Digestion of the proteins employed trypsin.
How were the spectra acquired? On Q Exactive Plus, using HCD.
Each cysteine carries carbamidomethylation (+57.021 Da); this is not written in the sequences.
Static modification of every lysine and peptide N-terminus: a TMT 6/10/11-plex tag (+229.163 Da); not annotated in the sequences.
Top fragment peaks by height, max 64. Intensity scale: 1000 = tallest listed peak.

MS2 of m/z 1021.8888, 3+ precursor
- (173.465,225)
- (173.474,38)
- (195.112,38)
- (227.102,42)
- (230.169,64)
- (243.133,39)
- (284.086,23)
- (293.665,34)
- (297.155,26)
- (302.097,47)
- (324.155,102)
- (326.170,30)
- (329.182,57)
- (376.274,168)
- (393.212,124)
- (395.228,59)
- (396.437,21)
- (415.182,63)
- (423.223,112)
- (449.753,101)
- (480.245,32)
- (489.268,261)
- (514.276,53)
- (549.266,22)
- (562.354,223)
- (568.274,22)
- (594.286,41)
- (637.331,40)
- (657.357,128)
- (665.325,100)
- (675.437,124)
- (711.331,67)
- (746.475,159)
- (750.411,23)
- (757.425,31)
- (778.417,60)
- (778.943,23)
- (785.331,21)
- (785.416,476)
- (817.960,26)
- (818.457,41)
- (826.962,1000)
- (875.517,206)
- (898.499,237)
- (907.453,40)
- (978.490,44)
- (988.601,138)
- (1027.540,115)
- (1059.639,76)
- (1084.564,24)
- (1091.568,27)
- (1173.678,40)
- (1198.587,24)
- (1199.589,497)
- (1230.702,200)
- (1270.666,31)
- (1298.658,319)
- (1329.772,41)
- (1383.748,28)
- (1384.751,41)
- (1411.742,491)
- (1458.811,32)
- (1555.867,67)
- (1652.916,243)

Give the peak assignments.
376.274 [y(1) +K], 562.354 [y(2) +W], 675.437 [y(3) +L], 746.475 [y(4) +A], 875.517 [y(5) +E], 988.601 [y(6) +I], 1059.639 [y(7) +A], 1173.678 [y(8) +N], 1230.702 [y(9) +G], 1329.772 [y(10) +V], 1458.811 [y(11) +E], 1555.867 [y(12) +P], 1652.916 [y(13) +P], 826.962 [y(13) 2+], 489.268 [b(2) +MQ], 657.357 [b(4) +PA], 785.416 [b(5) +Q], 898.499 [b(6) +I], 1027.540 [b(7) +E], 1084.564 [b(8) +G], 1199.589 [b(9) +D], 1298.658 [b(10) +V], 1411.742 [b(11) +L], 817.960 [y(13)-H2O 2+], 757.425 [a(5)], 1270.666 [a(10)], 1383.748 [a(11)], 195.112 [int. PP], 227.102 [int. PE], 243.133 [int. IE], 284.086 [int. EGD-H2O], 297.155 [int. QPA], 302.097 [int. EGD], 324.155 [int. PPE], 326.170 [int. PEV], 415.182 [int. IEGD], 423.223 [int. PPEV], 480.245 [int. PPEVG], 568.274 [int. PEVGNA], 594.286 [int. PPEVGN], 230.169 [whole tag], 818.457 [y(13)-H2O 2+ isotope], 1384.751 [a(11) isotope]

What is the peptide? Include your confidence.
MQPAQIEGDVLPPEVGNAIEALWK (prob. 99%)

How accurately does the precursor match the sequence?
The computed m/z is 1021.8912; the error is therefore -2.3 ppm.

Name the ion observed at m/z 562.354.
Peak m/z 562.354 -> y(2): the last 2 residues (WK), charge 1+.

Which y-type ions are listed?
y1, y2, y3, y4, y5, y6, y7, y8, y9, y10, y11, y12 and y13.